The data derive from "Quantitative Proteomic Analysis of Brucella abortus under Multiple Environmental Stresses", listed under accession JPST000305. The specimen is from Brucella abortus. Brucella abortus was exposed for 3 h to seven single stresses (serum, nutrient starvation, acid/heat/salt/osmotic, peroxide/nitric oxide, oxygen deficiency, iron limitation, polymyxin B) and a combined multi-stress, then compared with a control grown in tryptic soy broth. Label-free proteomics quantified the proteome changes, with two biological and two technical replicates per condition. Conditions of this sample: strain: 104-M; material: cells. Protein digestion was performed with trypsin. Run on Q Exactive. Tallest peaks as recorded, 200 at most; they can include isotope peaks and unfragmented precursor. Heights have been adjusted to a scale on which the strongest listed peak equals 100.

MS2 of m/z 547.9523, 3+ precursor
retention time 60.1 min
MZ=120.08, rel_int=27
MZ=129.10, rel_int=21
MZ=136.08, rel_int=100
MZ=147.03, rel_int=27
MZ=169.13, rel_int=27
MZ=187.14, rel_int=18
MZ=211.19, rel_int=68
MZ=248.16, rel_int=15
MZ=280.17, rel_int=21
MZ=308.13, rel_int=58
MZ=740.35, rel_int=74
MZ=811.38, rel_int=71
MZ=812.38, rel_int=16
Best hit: SGYLPVTLAAYEETK (0.90)
Calculated mass: 1640.8298 Da | Intensity explained: 65% | From protein: sn-glycerol-3-phosphate-binding periplasmic protein UgpB (ugpB, Q578E6) | Location: 344-358 | Taxon: Brucella abortus | Neutral mass: 1640.835 Da
Fragment assignments: [(248.16, "y2"), (740.35, "y6"), (811.38, "y7"), (308.13, "b3"), (129.10, "y1-H2O"), (136.08, "Imm-Y"), (812.38, "y7 iso1")]